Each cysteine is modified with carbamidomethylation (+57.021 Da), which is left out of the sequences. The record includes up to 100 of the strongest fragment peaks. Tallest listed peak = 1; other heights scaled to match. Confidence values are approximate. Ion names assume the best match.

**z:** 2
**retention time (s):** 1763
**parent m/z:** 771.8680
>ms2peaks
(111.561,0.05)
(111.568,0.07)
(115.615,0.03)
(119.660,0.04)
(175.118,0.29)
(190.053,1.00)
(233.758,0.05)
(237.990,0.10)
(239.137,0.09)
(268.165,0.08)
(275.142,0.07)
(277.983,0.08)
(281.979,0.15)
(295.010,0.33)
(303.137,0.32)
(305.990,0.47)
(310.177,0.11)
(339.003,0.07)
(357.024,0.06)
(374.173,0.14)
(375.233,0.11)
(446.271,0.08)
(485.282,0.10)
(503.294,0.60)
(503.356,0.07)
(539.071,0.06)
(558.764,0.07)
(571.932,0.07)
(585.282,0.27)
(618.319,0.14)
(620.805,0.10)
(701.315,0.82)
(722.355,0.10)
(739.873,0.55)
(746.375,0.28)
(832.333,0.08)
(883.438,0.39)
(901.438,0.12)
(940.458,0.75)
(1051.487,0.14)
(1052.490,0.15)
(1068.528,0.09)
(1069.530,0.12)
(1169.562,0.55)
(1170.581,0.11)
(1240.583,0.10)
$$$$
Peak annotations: y1 +R 175.12; y3 +SI 375.23; y4 +Q 503.29; y5 +D 618.32; y6 +Q 746.38; y7 +H 883.44; y8 +G 940.46; y9 +Q 1068.53; y10 +T 1169.56; y10²⁺ 585.28; y11 +A 1240.58; y11²⁺ 620.81; b1 +[Acetyl]-M[Oxidation] 190.05; b2 +I 303.14; b3 +A 374.17; y4-H2O 485.28; y9-NH3 1051.49; b2-CH4SO 239.14; b3-CH4SO 310.18; a2 275.14; precursor-CH4SO²⁺ 739.87; y9-NH3 isotope 1052.49; y9 isotope 1069.53
Putative peptide: [Acetyl]-M[Oxidation]IATQGHQDQSIR, 99%
Modified residues: acetylation on the N-terminus and oxidation on M1; Formula: C62H103N21O23S; Matched intensity: 67%

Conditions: Sampled organism(s): Homo sapiens. The technique used to fragment the peptides was HCD.